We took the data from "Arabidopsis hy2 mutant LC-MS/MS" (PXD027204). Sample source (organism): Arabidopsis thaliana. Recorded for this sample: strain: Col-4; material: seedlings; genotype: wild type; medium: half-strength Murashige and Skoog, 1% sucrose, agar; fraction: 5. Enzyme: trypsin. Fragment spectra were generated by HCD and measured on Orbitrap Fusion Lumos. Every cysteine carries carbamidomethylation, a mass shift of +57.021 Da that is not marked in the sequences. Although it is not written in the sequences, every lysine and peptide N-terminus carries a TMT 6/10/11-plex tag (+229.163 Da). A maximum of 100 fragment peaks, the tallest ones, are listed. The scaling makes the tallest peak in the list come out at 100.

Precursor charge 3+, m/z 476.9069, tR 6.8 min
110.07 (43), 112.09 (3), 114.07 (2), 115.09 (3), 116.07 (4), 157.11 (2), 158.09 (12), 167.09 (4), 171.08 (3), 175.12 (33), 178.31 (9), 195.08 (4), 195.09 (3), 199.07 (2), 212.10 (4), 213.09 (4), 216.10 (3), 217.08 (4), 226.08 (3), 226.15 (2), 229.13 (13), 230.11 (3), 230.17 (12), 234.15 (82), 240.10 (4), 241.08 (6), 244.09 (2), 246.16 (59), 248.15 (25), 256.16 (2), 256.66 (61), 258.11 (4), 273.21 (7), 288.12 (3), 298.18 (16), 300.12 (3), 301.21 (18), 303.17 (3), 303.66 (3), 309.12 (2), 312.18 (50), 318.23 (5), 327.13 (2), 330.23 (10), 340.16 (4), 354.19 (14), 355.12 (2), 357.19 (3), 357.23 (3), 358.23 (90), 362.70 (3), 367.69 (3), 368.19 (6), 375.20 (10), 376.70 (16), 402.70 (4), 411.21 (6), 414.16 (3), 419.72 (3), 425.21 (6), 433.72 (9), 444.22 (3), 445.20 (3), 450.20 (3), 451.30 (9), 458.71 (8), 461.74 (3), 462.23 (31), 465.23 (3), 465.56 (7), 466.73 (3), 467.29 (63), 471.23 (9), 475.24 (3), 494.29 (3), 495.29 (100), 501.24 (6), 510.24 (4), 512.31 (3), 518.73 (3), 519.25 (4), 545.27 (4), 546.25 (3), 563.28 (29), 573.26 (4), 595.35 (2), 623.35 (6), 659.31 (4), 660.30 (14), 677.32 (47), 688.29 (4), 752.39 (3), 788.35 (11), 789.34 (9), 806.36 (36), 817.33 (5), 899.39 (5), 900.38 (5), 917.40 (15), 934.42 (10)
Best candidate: AGHQENTSEAR (confidence 99%)
Molecular formula: C54[13C]4H94N19[15N]O22
Precursor error: +2.3 ppm
Share of listed intensity explained: 73%
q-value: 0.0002
Order taken from the database: none
Interpreted peaks:
495.29,b3
358.23,b2
467.29,a3
246.16,y2
312.18,b4(2+)
677.32,y6
110.07,immonium H
806.36,y7
175.12,y1
462.23,y4
563.28,y5
248.15,b3(2+)
301.21,b1
376.70,b5(2+)
917.40,y8-NH3
660.30,y6-NH3
229.13,y2-NH3
230.17,intact tag
158.09,y1-NH3
788.35,y7-H2O
934.42,y8
330.23,a2
375.20,y3
433.72,b6(2+)
789.34,y7-NH3
471.23,prec-NH3(3+)
458.71,y8-H2O(2+)
273.21,a1
623.35,b4
368.19,b5-NH3(2+)
425.21,b6-NH3(2+)
258.11,int(QE)
519.25,b8-NH3(2+)
167.09,int(GH-CO)
659.31,y6-H2O
217.08,int(SE)
240.10,int(QE-H2O)
545.27,y5-H2O
752.39,b5
112.09,immonium R-NH3
303.66,b4-NH3(2+)
445.20,y4-NH3
230.11,int(QE-CO)
303.17,b4-H2O(2+)
367.69,b5-H2O(2+)
216.10,int(NT)
475.24,b7-H2O(2+)
195.09,int(GH)
288.12,int(SEA)
444.22,y4-H2O
357.19,y3-H2O
226.08,int(EN-H2O)
546.25,y5-NH3
199.07,int(SE-H2O)
595.35,a4
157.11,y1-H2O
244.09,int(EN)